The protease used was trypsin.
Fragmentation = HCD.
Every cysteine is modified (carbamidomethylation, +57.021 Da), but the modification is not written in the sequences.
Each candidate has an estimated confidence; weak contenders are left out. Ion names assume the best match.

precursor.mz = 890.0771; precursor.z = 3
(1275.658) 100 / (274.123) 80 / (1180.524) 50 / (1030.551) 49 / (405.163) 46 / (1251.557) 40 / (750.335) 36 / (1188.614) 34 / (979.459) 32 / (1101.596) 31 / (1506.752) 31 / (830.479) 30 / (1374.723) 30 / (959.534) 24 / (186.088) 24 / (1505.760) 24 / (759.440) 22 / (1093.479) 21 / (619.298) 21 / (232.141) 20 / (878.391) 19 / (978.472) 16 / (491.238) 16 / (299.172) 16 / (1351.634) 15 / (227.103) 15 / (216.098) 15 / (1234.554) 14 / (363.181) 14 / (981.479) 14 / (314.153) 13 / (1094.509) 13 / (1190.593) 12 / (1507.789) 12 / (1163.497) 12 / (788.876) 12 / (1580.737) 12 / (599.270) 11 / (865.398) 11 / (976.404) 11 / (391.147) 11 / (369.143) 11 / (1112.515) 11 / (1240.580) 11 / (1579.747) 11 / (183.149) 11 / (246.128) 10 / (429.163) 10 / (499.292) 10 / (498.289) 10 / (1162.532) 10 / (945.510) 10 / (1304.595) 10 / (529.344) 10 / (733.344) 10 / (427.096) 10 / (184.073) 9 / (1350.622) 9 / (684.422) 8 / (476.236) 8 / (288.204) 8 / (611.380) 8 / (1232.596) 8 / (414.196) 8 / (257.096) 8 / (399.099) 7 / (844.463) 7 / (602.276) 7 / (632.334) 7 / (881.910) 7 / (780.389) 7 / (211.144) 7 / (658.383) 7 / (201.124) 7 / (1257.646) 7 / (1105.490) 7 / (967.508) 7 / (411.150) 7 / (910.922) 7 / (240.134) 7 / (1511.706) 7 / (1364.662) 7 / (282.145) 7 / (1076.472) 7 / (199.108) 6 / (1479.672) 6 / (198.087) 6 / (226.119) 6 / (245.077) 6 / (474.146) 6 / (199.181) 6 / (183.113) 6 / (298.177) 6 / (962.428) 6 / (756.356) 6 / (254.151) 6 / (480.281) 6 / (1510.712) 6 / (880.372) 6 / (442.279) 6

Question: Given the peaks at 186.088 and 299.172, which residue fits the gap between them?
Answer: A difference of 113.084 is observed; it matches leucine or isoleucine (L/I), residue mass 113.084.

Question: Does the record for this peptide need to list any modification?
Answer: No, none.

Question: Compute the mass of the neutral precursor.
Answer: 2667.209 Da, found by subtracting 1.00728 from the m/z and multiplying the difference by 3.

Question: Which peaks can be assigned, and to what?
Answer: 1180.524 y10; 1251.557 y11; 750.335 y6; 979.459 y8; 186.088 b2; 1093.479 y9; 619.298 y5; 232.141 y2; 878.391 y7; 491.238 y4; 299.172 b3; 1234.554 y11-NH3; 363.181 y3; 1163.497 y10-NH3; 1580.737 y14+i; 976.404 b9; 1579.747 y14; 246.128 y4²⁺; 1304.595 b12; 414.196 b4; 602.276 y5-NH3; 1364.662 y12; 282.145 b3-NH3; 1076.472 y9-NH3; 474.146 int(DEND); 962.428 y8-NH3

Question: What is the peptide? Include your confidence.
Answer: NALDENDFGITNLASNTQMQQMGR
Est. probability: 99%
Probable second peptide in the scan: LCMVSSAAEATEQILR, charge 2, m/z 889.95; its peaks: 274.123 b2; 288.204 y2; 405.163 b3; 529.344 y4; 759.440 y6; 830.479 y7; 1030.551 y9; 1101.596 y10; 1275.658 y12; 1374.723 y13; 1505.760 y14